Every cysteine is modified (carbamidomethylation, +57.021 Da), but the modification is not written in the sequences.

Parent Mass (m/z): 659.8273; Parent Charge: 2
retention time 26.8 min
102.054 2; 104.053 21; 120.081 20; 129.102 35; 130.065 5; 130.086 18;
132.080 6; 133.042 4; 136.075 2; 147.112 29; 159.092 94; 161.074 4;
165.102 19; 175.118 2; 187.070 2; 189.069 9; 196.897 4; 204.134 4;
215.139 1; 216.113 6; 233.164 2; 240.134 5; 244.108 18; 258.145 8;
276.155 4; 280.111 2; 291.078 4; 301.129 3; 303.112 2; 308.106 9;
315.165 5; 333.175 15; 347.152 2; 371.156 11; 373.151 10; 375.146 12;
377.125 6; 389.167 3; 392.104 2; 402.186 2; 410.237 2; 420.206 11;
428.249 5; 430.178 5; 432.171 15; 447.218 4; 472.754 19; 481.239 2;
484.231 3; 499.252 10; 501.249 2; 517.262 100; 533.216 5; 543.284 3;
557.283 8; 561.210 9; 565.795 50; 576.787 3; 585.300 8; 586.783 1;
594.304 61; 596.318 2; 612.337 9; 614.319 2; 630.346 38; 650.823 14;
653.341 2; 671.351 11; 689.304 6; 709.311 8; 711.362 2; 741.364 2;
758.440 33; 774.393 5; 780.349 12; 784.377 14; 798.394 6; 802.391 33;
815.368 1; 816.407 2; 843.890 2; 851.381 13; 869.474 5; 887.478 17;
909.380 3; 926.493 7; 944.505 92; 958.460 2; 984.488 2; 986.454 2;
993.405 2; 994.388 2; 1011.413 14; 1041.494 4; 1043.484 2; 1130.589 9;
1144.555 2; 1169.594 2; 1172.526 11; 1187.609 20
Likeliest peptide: MGWGEKLPSGEK, probability 99%
Modifications: none
Molecular formula: C58H91N15O18S
Theoretical neutral mass: 1317.6387 Da
Mass error: +1.0 ppm
Share of listed intensity explained: 80%
Bonds covered: 11 of 11
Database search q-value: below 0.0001
Protein: ubiquitinyl hydrolase 1 (SMACR_02643, A0A8S9A397)
Location: 769-780
Neutral mass: 1317.640 Da
Peak labels: 102.054 immonium E; 104.053 immonium M; 129.102 y1-H2O; 130.086 y1-NH3; 147.112 y1; 159.092 immonium W; 161.074 a2; 187.070 int GE; 189.069 b2; 216.113 int GW-CO; 244.108 int GW; 258.145 y2-H2O; 276.155 y2; 301.129 int GWG; 315.165 y3-H2O; 333.175 y3; 347.152 a3; 371.156 int PSGE; 373.151 int WGE; 375.146 b3; 420.206 y4; 428.249 int GEKL; 432.171 b4; 472.754 y9++; 499.252 y5-H2O; 517.262 y5; 533.216 a5; 557.283 y10-NH3++; 561.210 b5; 565.795 y10++; 585.300 y11-H2O++; 594.304 y11++; 612.337 y6-H2O; 630.346 y6; 650.823 p-H2O++; 689.304 b6; 758.440 y7; 774.393 a7; 784.377 b7-H2O; 802.391 b7; 869.474 y8-H2O; 887.478 y8; 926.493 y9-H2O; 944.505 y9; 1043.484 b10; 1130.589 y10; 1169.594 y11-H2O; 1172.526 b11; 1187.609 y11
Further peaks fit a co-eluting peptide: FCCAADFNEGK (2+, m/z 659.76): 204.134 y2; 308.106 b2; 447.218 y4; 709.311 y6; 780.349 y7; 1011.413 y9

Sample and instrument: Sample organism: Sordaria macrospora. Sample conditions: strain: R19027 (wild type); genotype: wild type; genome: PRJNA391581; material: mycelium; time: 7 days; medium: BMM liquid medium; method: trypsin digestion, pH 8. Enzymatic digestion was performed using trypsin.